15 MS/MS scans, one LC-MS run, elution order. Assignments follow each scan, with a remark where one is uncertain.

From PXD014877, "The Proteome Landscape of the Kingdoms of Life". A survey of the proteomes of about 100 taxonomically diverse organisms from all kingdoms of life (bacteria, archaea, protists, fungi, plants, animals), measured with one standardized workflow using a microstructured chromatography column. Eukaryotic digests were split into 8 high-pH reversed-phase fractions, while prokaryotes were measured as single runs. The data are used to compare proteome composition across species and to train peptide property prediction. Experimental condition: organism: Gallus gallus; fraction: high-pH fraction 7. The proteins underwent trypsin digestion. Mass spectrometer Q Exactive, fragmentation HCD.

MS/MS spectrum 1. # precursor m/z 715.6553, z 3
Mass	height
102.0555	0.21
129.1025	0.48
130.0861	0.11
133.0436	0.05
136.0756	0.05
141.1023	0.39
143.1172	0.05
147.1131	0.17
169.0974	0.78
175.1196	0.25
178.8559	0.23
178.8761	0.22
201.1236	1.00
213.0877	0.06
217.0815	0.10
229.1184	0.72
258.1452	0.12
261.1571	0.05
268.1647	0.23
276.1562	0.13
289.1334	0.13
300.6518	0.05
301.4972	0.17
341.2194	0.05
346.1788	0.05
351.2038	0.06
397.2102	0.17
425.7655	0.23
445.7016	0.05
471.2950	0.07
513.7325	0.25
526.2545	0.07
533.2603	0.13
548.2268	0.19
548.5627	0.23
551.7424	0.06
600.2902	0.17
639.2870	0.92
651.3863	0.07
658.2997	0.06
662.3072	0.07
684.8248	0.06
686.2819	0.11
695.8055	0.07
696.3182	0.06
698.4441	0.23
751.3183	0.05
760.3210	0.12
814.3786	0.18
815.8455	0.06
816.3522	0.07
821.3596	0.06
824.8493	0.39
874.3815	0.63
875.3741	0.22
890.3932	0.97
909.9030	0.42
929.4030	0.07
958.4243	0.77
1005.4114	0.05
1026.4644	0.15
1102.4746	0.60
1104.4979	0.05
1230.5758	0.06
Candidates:
  VEPAVEEC(cam)KPDPMEQEEK picked at isotope +1: 99%
Modifications: carbamidomethylation on C8
Elemental formula: C89H142N22O35S2
Calculated monoisotopic mass: 2142.9449 Da
Labelled peaks:
147.1131	y1
276.1562	y2
533.2603	y4
662.3072	y5
890.3932	y7
445.7016	y7^2+
1005.4114	y8
1102.4746	y9
551.7424	y9^2+
1230.5758	y10
695.8055	y11^2+
760.3210	y12^2+
824.8493	y13^2+
874.3815	y14^2+
909.9030	y15^2+
958.4243	y16^2+
639.2870	y16^3+
229.1184	b2
397.2102	b4
129.1025	y1-H2O
130.0861	y1-NH3
258.1452	y2-H2O
751.3183	y12-H2O^2+
815.8455	y13-H2O^2+
201.1236	a2
141.1023	internal PA-CO
169.0974	internal PA
213.0877	internal PD
268.1647	internal PAV
289.1334	internal C(cam)K
526.2545	internal PAVEE
686.2819	internal PAVEEC(cam)
102.0555	imm(E)
133.0436	imm(C(cam))
816.3522	y13-H2O^2+ isotope

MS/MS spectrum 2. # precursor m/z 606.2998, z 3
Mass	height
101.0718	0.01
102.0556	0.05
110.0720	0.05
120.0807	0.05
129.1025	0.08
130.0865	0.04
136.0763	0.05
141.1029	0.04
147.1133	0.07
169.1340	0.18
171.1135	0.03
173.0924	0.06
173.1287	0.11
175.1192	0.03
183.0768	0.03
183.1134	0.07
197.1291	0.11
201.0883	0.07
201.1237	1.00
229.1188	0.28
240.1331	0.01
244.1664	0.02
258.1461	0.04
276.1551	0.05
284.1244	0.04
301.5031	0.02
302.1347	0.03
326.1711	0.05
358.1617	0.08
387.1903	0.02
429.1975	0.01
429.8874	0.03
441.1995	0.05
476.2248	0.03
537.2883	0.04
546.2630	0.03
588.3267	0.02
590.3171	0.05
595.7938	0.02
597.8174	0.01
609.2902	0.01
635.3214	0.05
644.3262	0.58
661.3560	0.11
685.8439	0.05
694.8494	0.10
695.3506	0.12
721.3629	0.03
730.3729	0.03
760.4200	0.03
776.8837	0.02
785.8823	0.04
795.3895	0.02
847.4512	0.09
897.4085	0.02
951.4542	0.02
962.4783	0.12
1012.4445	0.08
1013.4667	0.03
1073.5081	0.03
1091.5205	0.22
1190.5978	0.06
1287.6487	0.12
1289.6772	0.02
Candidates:
  DLEATPVEDSVAK(cam)EEK: 75%
  something else: 25%
Labelled peaks:
147.1133	y1
276.1551	y2
590.3171	y4
661.3560	y5
760.4200	y6
847.4512	y7
962.4783	y8
1091.5205	y9
546.2630	y9^2+
1190.5978	y10
595.7938	y10^2+
1287.6487	y11
644.3262	y11^2+
694.8494	y12^2+
730.3729	y13^2+
229.1188	b2
358.1617	b3
429.1975	b4
129.1025	y1-H2O
130.0865	y1-NH3
258.1461	y2-H2O
387.1903	y3-H2O
1073.5081	y9-H2O
635.3214	y11-H2O^2+
685.8439	y12-H2O^2+
721.3629	y13-H2O^2+
785.8823	y14-H2O^2+
609.2902	b6-H2O
201.1237	a2
169.1340	internal PV-CO
171.1135	internal VA
173.0924	internal AT
183.0768	internal EA-H2O
197.1291	internal PV
201.0883	internal EA
284.1244	internal EAT-H2O
302.1347	internal EAT
326.1711	internal PVE
441.1995	internal PVED
102.0556	imm(E)
695.3506	y12^2+ isotope

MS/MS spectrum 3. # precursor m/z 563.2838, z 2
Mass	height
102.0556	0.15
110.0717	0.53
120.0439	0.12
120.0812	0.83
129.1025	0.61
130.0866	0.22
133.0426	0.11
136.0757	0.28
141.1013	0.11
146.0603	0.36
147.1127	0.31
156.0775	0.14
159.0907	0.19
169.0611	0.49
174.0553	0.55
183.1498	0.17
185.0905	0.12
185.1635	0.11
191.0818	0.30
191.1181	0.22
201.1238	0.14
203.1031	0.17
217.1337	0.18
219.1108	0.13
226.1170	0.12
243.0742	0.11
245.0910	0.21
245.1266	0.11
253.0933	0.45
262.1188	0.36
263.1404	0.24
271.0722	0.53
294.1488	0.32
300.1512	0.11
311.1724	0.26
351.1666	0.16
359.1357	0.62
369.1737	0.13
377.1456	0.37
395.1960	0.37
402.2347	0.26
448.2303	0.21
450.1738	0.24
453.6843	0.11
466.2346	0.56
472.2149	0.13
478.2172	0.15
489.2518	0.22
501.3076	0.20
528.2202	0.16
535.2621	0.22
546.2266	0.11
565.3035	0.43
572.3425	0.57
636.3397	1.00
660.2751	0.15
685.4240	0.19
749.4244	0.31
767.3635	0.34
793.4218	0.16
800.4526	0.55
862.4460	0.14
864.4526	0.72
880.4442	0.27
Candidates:
  AW(kyn)DIAVATM(ox)K: 85%
  something else: 15%
Modifications: oxidation to kynurenine on W2 and oxidation on M9
Elemental formula: C49H80N12O16S
Calculated monoisotopic mass: 1124.5536 Da
Labelled peaks:
147.1127	y1
294.1488	y2
395.1960	y3
466.2346	y4
565.3035	y5
636.3397	y6
749.4244	y7
864.4526	y8
262.1188	b2
377.1456	b3
129.1025	y1-H2O
130.0866	y1-NH3
402.2347	y4-CH4SO
501.3076	y5-CH4SO
572.3425	y6-CH4SO
685.4240	y7-CH4SO
800.4526	y8-CH4SO
359.1357	b3-H2O
472.2149	b4-H2O
159.0907	imm(W)

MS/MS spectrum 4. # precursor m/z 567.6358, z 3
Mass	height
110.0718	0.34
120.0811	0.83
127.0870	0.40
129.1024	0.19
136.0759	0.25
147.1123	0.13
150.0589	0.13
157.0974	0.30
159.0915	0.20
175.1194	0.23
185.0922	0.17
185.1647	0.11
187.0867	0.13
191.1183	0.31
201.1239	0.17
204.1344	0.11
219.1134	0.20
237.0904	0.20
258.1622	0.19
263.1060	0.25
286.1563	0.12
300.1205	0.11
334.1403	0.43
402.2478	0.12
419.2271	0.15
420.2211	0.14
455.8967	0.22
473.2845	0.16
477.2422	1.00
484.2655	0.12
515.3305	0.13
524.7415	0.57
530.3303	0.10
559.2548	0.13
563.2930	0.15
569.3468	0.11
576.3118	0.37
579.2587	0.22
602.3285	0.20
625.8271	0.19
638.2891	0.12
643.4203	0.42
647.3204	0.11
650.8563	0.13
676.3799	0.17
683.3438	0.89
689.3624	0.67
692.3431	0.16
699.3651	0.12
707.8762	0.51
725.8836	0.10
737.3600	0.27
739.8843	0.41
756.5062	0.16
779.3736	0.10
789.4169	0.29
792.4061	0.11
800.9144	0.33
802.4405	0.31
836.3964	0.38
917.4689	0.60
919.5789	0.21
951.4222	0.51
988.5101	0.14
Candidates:
  VWNDEHYIKLQVR picked at isotope +1: 99%
Modifications: none
Elemental formula: C78H118N22O21
Calculated monoisotopic mass: 1698.8842 Da
Labelled peaks:
175.1194	y1
402.2478	y3
515.3305	y4
643.4203	y5
756.5062	y6
919.5789	y7
650.8563	y10^2+
707.8762	y11^2+
800.9144	y12^2+
286.1563	b2
699.3651	y11-NH3^2+
792.4061	y12-NH3^2+
258.1622	a2
110.0718	imm(H)
136.0759	imm(Y)
159.0915	imm(W)

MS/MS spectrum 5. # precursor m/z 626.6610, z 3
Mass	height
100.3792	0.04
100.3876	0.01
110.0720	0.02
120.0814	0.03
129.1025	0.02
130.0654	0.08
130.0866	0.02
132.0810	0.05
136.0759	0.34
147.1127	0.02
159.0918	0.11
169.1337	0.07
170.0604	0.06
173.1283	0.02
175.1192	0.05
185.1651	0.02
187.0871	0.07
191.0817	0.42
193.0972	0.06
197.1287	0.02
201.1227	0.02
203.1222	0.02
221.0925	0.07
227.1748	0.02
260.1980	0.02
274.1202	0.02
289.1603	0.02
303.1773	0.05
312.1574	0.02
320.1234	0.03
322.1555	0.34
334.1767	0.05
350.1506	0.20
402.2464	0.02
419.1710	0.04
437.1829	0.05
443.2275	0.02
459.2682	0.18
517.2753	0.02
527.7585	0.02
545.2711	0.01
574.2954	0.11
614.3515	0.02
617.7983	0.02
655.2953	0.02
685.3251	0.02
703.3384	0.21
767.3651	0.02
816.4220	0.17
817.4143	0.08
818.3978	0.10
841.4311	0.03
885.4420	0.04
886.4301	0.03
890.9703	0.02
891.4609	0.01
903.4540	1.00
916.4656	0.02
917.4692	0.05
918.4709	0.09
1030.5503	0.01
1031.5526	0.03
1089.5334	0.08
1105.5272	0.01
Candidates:
  PVDASALGLHDYHEIIK: 55%
  something else: 45%
Labelled peaks:
147.1127	y1
260.1980	y2
917.4692	y7
841.4311	y15^2+
890.9703	y16^2+
197.1287	b2
312.1574	b3
129.1025	y1-H2O
130.0866	y1-NH3
169.1337	a2
110.0720	imm(H)
136.0759	imm(Y)

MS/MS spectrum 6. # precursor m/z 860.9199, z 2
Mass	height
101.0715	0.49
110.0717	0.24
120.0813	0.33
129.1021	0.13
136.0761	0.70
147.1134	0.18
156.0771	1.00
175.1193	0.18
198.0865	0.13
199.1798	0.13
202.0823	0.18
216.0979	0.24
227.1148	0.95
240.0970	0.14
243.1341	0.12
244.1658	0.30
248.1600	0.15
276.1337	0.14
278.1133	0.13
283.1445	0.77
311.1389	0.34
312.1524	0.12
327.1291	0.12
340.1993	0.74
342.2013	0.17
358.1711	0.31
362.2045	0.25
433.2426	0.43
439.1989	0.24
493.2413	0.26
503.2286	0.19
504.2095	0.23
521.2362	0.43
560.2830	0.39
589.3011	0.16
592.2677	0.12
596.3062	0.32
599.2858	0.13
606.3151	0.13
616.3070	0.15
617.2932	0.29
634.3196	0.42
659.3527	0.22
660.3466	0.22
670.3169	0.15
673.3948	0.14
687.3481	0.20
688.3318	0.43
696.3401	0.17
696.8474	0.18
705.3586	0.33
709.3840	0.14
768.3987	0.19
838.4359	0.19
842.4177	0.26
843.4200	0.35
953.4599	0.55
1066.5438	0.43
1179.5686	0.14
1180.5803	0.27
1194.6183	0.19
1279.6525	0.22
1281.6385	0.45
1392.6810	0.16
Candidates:
  YFQSQIDELYANTK picked at isotope +1: 99%
Modifications: none
Elemental formula: C78H114N18O26
Calculated monoisotopic mass: 1718.8152 Da
Labelled peaks:
147.1134	y1
248.1600	y2
362.2045	y3
433.2426	y4
596.3062	y5
709.3840	y6
838.4359	y7
953.4599	y8
1066.5438	y9
1281.6385	y11
705.3586	y12^2+
311.1389	b2
439.1989	b3
129.1021	y1-H2O
1392.6810	y12-NH3
696.3401	y12-H2O^2+
283.1445	a2
101.0715	imm(Q)
120.0813	imm(F)
136.0761	imm(Y)
696.8474	y12-H2O^2+ isotope

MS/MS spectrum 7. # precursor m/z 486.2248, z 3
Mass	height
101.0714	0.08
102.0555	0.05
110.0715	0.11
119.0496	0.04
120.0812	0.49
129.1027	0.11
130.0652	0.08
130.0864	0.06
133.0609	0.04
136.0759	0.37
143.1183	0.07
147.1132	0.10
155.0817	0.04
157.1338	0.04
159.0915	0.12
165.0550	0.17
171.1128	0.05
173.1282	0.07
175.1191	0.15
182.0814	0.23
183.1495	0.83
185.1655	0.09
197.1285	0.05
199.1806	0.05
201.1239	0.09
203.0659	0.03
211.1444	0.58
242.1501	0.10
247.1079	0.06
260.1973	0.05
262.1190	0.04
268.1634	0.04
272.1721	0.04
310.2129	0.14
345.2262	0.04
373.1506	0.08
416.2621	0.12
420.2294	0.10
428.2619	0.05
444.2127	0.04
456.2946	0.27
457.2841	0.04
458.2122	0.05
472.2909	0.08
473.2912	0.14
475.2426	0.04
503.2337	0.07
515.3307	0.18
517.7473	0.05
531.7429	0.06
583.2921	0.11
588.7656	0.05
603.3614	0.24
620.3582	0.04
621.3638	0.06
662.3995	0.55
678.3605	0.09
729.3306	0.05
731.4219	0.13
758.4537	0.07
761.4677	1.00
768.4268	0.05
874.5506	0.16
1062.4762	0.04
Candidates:
  LDHHPEWFNVY: 80%
  something else: 20%
Labelled peaks:
182.0814	y1
503.2337	b4
729.3306	b6
458.2122	b7^2+
1062.4762	b8
531.7429	b8^2+
588.7656	b9^2+
201.1239	a2
475.2426	a4
102.0555	imm(E)
110.0715	imm(H)
120.0812	imm(F)
136.0759	imm(Y)
159.0915	imm(W)

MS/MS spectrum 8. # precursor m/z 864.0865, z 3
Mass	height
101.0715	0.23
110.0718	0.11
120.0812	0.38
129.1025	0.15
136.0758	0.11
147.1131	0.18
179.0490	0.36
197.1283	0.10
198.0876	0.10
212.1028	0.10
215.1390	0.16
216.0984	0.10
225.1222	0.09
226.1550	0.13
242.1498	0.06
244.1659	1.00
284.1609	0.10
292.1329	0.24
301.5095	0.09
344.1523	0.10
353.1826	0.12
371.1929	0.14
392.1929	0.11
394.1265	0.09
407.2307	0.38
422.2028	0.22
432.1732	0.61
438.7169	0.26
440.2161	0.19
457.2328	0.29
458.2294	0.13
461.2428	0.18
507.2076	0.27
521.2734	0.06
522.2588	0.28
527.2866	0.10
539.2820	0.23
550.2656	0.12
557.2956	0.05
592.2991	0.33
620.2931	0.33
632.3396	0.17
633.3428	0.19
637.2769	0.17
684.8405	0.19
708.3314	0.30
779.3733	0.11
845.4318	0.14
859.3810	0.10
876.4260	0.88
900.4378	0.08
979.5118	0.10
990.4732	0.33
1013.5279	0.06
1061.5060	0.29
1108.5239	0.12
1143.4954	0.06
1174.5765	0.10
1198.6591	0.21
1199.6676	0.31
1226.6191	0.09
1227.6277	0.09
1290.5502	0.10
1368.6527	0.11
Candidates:
  EIQSVSQQLQNC(cam)LANPAGTSANMK picked at isotope +1: 98%
Modifications: carbamidomethylation on C12
Elemental formula: C105H177N33O39S2
Calculated monoisotopic mass: 2588.2323 Da
Labelled peaks:
147.1131	y1
392.1929	y3
550.2656	y5
708.3314	y7
779.3733	y8
876.4260	y9
438.7169	y9^2+
990.4732	y10
1061.5060	y11
371.1929	b3
458.2294	b4
557.2956	b5
900.4378	b8
1013.5279	b9
129.1025	y1-H2O
225.1222	b2-H2O
353.1826	b3-H2O
440.2161	b4-H2O
539.2820	b5-H2O
215.1390	a2
101.0715	imm(Q)

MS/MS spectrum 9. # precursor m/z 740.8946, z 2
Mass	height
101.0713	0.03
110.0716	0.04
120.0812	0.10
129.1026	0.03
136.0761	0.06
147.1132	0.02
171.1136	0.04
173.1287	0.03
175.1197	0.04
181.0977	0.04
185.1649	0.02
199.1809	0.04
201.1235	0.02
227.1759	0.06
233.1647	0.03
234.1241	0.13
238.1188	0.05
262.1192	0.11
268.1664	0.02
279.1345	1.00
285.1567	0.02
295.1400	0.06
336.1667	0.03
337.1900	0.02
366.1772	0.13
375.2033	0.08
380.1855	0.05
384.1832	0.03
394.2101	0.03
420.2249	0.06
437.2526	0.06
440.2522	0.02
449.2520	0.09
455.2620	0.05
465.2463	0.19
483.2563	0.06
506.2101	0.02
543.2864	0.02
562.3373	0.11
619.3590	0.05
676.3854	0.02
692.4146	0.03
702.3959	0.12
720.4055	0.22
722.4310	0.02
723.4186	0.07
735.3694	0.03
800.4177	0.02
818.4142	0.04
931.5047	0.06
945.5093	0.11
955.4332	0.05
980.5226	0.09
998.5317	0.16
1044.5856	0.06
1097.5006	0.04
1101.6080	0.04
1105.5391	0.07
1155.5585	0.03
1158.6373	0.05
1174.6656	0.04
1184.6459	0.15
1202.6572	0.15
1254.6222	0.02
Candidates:
  AGGPTVPTHLLGTPY: 99%
Modifications: none
Elemental formula: C68H105N17O20
Calculated monoisotopic mass: 1479.7722 Da
Labelled peaks:
279.1345	y2
380.1855	y3
998.5317	y9
384.1832	b5
483.2563	b6
818.4142	b9
931.5047	b10
1044.5856	b11
1101.6080	b12
1202.6572	b13
980.5226	y9-H2O
366.1772	b5-H2O
465.2463	b6-H2O
1184.6459	b13-H2O
101.0713	a2
455.2620	a6
1174.6656	a13
171.1136	internal LG
173.1287	internal TV-CO
199.1809	internal LL-CO
201.1235	internal TV
227.1759	internal LL
336.1667	internal PTH
449.2520	internal PTHL
562.3373	internal PTHLL
619.3590	internal PTHLLG
110.0716	imm(H)
136.0761	imm(Y)

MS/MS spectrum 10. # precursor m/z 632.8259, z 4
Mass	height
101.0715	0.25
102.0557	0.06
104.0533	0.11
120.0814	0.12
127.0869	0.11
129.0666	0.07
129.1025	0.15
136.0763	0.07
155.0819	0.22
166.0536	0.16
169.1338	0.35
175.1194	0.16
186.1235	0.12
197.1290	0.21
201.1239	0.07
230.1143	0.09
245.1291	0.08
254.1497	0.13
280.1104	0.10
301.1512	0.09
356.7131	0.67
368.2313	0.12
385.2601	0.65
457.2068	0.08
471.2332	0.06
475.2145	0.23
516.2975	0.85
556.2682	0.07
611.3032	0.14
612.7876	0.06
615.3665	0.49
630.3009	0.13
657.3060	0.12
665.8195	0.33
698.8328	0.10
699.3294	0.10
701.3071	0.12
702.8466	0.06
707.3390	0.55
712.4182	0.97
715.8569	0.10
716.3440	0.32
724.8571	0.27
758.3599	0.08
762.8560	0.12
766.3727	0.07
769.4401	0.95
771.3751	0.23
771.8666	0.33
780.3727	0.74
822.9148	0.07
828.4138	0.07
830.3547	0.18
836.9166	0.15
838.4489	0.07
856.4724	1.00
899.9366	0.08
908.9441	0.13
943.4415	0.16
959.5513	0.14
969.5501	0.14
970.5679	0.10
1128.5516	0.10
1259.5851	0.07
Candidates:
  KGDSSPEELK(cam)MATQLSGPVMPIR: 90%
Modifications: carbamidomethylation on K10
Elemental formula: C107H182N30O36S2
Calculated monoisotopic mass: 2527.2774 Da
Labelled peaks:
175.1194	y1
385.2601	y3
516.2975	y4
615.3665	y5
712.4182	y6
356.7131	y6^2+
769.4401	y7
856.4724	y8
969.5501	y9
186.1235	b2
301.1512	b3
475.2145	b5
701.3071	b7
830.3547	b8
943.4415	b9
1128.5516	b10
1259.5851	b11
630.3009	b11^2+
665.8195	b12^2+
716.3440	b13^2+
780.3727	b14^2+
836.9166	b15^2+
908.9441	b17^2+
368.2313	y3-NH3
457.2068	b5-H2O
556.2682	b10-NH3^2+
657.3060	b12-NH3^2+
707.3390	b13-H2O^2+
771.3751	b14-H2O^2+
771.8666	b14-NH3^2+
899.9366	b17-H2O^2+
127.0869	internal GP-CO
155.0819	internal GP
169.1338	internal PV-CO
197.1290	internal PV
201.1239	internal LS
230.1143	internal TQ
254.1497	internal GPV
101.0715	imm(Q)
102.0557	imm(E)
104.0533	imm(M)

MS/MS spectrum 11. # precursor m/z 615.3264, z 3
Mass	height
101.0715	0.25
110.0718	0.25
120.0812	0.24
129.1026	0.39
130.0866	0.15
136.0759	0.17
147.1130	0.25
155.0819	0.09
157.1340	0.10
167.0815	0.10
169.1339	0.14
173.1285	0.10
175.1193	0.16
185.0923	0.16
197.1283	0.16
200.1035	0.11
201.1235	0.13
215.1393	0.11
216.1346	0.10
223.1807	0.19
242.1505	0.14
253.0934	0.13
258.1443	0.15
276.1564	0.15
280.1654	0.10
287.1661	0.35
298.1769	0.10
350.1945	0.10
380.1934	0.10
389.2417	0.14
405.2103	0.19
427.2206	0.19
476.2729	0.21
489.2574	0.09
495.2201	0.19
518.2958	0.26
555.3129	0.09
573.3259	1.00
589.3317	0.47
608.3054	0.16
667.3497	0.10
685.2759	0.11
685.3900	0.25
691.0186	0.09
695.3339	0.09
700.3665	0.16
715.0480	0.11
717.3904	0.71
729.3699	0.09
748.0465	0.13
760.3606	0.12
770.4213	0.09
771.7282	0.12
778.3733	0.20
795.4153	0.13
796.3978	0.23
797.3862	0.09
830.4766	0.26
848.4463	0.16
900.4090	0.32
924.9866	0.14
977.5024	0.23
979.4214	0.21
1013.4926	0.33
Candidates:
  SKPATGGADDIIQALTER picked at isotope +1: 90%
Modifications: none
Elemental formula: C77H131N23O29
Calculated monoisotopic mass: 1841.9483 Da
Labelled peaks:
175.1193	y1
405.2103	y3
518.2958	y4
589.3317	y5
717.3904	y6
830.4766	y7
216.1346	b2
900.4090	b10
1013.4926	b11
700.3665	y6-NH3
350.1945	y6-H2O^2+
101.0715	imm(Q)

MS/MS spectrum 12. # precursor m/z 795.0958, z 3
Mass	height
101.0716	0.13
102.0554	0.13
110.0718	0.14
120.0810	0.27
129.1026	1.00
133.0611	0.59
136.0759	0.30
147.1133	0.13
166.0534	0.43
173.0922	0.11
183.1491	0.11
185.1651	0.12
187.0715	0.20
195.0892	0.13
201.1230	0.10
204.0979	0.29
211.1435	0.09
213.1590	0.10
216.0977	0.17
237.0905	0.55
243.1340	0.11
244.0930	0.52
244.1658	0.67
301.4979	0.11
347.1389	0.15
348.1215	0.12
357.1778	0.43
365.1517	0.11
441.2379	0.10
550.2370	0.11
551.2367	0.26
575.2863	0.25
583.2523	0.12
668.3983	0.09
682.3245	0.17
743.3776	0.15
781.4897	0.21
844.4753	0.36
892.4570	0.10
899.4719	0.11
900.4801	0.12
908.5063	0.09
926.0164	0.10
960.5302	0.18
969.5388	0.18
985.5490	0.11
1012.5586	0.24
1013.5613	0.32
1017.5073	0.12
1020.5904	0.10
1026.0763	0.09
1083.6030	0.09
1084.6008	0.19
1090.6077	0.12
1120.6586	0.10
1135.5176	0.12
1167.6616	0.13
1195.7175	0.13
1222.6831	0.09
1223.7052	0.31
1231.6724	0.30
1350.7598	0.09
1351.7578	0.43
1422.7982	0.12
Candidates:
  LVKPTELPELKPPTGSYSLEAN: 99%
Modifications: none
Elemental formula: C108H175N25O35
Calculated monoisotopic mass: 2382.2682 Da
Labelled peaks:
133.0611	y1
204.0979	y2
1135.5176	y11
213.1590	b2
668.3983	b6
781.4897	b7
1120.6586	b10
844.4753	b16^2+
926.0164	b17^2+
969.5388	b18^2+
1026.0763	b19^2+
1090.6077	b20^2+
187.0715	y2-NH3
211.1435	b4-NH3^2+
960.5302	b18-H2O^2+
185.1651	a2
441.2379	internal PTEL
102.0554	imm(E)
136.0759	imm(Y)

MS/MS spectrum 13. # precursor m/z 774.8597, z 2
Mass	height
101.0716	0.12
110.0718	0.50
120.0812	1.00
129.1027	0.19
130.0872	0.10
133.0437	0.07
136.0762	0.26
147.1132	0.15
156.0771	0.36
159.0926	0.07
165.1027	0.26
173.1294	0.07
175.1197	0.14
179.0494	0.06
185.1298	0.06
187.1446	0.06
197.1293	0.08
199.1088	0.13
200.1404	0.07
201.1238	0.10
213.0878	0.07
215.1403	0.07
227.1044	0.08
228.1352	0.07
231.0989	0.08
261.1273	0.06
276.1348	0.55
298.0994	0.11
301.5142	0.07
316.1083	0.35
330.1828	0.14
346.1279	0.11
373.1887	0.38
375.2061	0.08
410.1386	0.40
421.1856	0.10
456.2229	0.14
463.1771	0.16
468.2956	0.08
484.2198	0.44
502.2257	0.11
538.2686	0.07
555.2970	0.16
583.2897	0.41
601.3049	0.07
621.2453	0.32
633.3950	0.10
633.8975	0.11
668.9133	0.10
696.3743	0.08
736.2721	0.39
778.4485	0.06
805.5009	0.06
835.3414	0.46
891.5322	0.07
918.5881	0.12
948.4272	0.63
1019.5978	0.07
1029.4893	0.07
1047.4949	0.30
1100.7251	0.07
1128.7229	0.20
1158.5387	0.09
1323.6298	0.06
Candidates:
  EPFQVLVDGTFC(cam)H: 99%
Modifications: carbamidomethylation on C12
Elemental formula: C70H101N17O21S
Calculated monoisotopic mass: 1547.7079 Da
Labelled peaks:
156.0771	y1
316.1083	y2
463.1771	y3
621.2453	y5
736.2721	y6
835.3414	y7
948.4272	y8
1047.4949	y9
227.1044	b2
502.2257	b4
601.3049	b5
298.0994	y2-H2O
1029.4893	y9-H2O
484.2198	b4-H2O
583.2897	b5-H2O
696.3743	b6-H2O
199.1088	a2
200.1404	internal QV-CO
228.1352	internal QV
276.1348	internal FQ
373.1887	internal PFQ
375.2061	internal FQV
101.0716	imm(Q)
110.0718	imm(H)
120.0812	imm(F)
133.0437	imm(C(cam))

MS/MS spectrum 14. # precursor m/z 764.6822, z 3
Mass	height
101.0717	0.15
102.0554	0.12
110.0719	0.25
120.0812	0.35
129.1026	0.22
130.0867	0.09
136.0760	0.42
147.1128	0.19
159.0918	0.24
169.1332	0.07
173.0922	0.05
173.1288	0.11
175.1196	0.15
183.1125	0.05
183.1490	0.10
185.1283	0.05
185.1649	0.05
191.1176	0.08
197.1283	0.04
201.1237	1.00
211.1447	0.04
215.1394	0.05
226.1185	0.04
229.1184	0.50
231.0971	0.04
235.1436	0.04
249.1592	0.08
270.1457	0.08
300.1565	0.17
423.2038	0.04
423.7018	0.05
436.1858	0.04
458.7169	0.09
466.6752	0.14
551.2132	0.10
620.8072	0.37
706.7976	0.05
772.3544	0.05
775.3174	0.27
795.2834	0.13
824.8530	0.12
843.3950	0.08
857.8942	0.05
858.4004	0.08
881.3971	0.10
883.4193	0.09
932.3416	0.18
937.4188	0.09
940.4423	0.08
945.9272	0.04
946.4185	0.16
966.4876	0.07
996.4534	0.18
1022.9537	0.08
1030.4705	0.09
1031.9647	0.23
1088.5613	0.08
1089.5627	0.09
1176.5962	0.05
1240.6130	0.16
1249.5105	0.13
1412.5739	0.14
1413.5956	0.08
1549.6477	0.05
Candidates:
  DLATELVHYGFIHEDDC(cam)EK picked at isotope +1: 99%
Modifications: carbamidomethylation on C17
Elemental formula: C100H147N25O35S
Calculated monoisotopic mass: 2290.0212 Da
Labelled peaks:
147.1128	y1
436.1858	y3
551.2132	y4
795.2834	y6
932.3416	y7
466.6752	y7^2+
1249.5105	y10
1412.5739	y11
706.7976	y11^2+
1549.6477	y12
775.3174	y12^2+
824.8530	y13^2+
881.3971	y14^2+
945.9272	y15^2+
996.4534	y16^2+
1031.9647	y17^2+
229.1184	b2
300.1565	b3
129.1026	y1-H2O
130.0867	y1-NH3
937.4188	y15-NH3^2+
1022.9537	y17-H2O^2+
201.1237	a2
173.0922	internal AT
185.1283	internal LA
231.0971	internal TE
102.0554	imm(E)
110.0719	imm(H)
120.0812	imm(F)
136.0760	imm(Y)

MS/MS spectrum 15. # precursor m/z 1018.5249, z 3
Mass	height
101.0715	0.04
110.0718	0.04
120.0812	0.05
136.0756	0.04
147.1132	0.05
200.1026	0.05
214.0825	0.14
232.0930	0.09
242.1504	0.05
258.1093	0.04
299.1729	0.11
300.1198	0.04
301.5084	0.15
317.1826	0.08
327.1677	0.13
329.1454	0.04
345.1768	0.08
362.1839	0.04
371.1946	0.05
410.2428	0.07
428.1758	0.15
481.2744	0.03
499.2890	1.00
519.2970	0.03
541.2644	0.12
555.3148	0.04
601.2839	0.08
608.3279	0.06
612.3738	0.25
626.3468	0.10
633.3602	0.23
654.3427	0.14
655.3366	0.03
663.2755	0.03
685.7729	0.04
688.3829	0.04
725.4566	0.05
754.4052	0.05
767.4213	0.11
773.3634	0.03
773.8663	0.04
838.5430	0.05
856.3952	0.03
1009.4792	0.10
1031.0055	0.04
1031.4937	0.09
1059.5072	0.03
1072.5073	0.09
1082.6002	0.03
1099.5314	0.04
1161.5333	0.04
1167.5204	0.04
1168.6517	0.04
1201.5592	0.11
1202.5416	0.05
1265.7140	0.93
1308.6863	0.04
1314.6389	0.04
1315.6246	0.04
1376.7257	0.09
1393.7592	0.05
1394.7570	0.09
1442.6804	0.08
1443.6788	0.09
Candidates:
  GSSLPLAQNTTM(ox)AQELQ(deam)PSDQLLLPGPTK picked at isotope +1: 30%
  GSSLPLAQNTTM(ox)AQELQPSDQLLLPGPTK picked at isotope +2: 25%
  GSSLPLAQN(deam)TTM(ox)AQELQPSDQLLLPGPTK picked at isotope +1: 25%
  GSSLPLAQNTTM(ox)AQ(deam)ELQPSDQLLLPGPTK picked at isotope +1: 5%
Deamidation and a 13C precursor both add about 1 Da.
Labelled peaks for the leading candidate:
147.1132	y1
499.2890	y5
612.3738	y6
725.4566	y7
838.5430	y8
1168.6517	y11
1265.7140	y12
633.3602	y12^2+
1394.7570	y13
232.0930	b3
345.1768	b4
555.3148	b6
626.3468	b7
754.4052	b8
481.2744	y5-H2O
214.0825	b3-H2O
327.1677	b4-H2O
317.1826	a4
200.1026	internal AQ
242.1504	internal QL
258.1093	internal QE
300.1198	internal PSD
329.1454	internal AQE
371.1946	internal QEL
410.2428	internal PLAQ
428.1758	internal PSDQ
541.2644	internal PSDQL
654.3427	internal PSDQLL
101.0715	imm(Q)